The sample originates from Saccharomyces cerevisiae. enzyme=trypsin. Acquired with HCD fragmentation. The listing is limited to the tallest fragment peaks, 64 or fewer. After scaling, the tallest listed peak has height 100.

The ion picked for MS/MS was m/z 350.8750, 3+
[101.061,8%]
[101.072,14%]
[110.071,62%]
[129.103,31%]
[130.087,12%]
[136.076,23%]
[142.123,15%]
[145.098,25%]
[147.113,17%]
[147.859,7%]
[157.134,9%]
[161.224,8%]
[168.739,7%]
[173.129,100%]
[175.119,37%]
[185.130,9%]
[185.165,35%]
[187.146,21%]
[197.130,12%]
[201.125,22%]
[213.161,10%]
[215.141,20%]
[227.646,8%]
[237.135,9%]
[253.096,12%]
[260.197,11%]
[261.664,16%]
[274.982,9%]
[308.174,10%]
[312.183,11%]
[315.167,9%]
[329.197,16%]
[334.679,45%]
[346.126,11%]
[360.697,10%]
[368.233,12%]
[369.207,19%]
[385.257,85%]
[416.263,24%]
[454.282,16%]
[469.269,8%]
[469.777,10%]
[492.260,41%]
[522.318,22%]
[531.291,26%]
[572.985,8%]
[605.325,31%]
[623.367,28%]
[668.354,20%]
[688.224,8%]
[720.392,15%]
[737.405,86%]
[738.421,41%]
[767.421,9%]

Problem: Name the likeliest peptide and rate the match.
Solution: ITVNTHPIR (prob. 0.99)

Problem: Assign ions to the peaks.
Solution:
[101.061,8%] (?)
[101.072,14%] (?)
[110.071,62%] (imm H)
[129.103,31%] (?)
[130.087,12%] (?)
[136.076,23%] (?)
[142.123,15%] (?)
[145.098,25%] (?)
[147.113,17%] (?)
[147.859,7%] (?)
[157.134,9%] (?)
[161.224,8%] (?)
[168.739,7%] (?)
[173.129,100%] (?)
[175.119,37%] (y1)
[185.130,9%] (?)
[185.165,35%] (?)
[187.146,21%] (a2)
[197.130,12%] (b2-H2O)
[201.125,22%] (?)
[213.161,10%] (?)
[215.141,20%] (b2)
[227.646,8%] (?)
[237.135,9%] (?)
[253.096,12%] (?)
[260.197,11%] (?)
[261.664,16%] (y4 2+)
[274.982,9%] (?)
[308.174,10%] (?)
[312.183,11%] (y5 2+)
[315.167,9%] (internal TVN)
[329.197,16%] (?)
[334.679,45%] (?)
[346.126,11%] (?)
[360.697,10%] (y6-NH3 2+)
[368.233,12%] (y3-NH3)
[369.207,19%] (y6 2+)
[385.257,85%] (y3)
[416.263,24%] (?)
[454.282,16%] (?)
[469.269,8%] (y8 2+)
[469.777,10%] (?)
[492.260,41%] (?)
[522.318,22%] (y4)
[531.291,26%] (?)
[572.985,8%] (?)
[605.325,31%] (?)
[623.367,28%] (y5)
[668.354,20%] (?)
[688.224,8%] (?)
[720.392,15%] (y6-NH3)
[737.405,86%] (y6)
[738.421,41%] (?)
[767.421,9%] (?)

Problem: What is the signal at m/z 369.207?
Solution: m/z 369.207 = y6 2+; the last 6 residues (NTHPIR), charge 2+.

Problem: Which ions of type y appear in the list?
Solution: y1, y3, y4, y5, y6 and y8.

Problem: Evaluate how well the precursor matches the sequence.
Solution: The calculated m/z comes out at 350.8733, for an error of +4.7 ppm.

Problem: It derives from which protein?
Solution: Flavohemoprotein (YHB1, P39676), residues 190 to 198.